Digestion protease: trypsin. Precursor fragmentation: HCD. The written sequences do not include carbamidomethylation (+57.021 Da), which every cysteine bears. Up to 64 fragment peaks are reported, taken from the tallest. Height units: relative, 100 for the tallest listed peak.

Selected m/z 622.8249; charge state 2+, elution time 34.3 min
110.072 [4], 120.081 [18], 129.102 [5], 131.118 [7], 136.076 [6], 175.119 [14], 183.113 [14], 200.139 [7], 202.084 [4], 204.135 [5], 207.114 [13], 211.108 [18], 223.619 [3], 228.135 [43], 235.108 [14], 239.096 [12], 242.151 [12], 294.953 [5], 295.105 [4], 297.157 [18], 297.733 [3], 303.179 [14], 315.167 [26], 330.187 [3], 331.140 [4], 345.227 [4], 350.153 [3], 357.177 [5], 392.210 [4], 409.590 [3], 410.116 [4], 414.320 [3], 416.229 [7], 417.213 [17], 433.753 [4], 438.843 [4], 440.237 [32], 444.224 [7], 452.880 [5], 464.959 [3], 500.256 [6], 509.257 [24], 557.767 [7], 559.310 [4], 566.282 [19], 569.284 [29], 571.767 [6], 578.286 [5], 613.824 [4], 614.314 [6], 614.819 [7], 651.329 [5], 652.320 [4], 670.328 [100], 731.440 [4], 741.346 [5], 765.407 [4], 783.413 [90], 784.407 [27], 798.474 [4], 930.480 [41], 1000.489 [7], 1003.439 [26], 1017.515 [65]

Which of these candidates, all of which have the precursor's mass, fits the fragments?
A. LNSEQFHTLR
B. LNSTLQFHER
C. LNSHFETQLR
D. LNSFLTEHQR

Selected: D, LNSFLTEHQR. Matched b and y ions by option: 7 for A, 7 for B, 7 for C and 13 for D.

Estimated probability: 99%
Interpreted peaks:
ion	m/z
imm. H	110.072
imm. F	120.081
y1	175.119
a2	200.139
int. NS	202.084
int. SF-CO	207.114
b2-NH3	211.108
b2	228.135
int. SF	235.108
b3-H2O	297.157
y2	303.179
b3	315.167
y6++	392.210
y3	440.237
b4-H2O	444.224
y8-H2O++	500.256
y8++	509.257
y9-NH3++	557.767
y9++	566.282
y4	569.284
p-H2O++	613.824
p-NH3++	614.314
p-NH3++ M+1	614.819
y5-H2O	652.320
y5	670.328
y6-H2O	765.407
y6	783.413
y7	930.480
y8-NH3	1000.489
y8	1017.515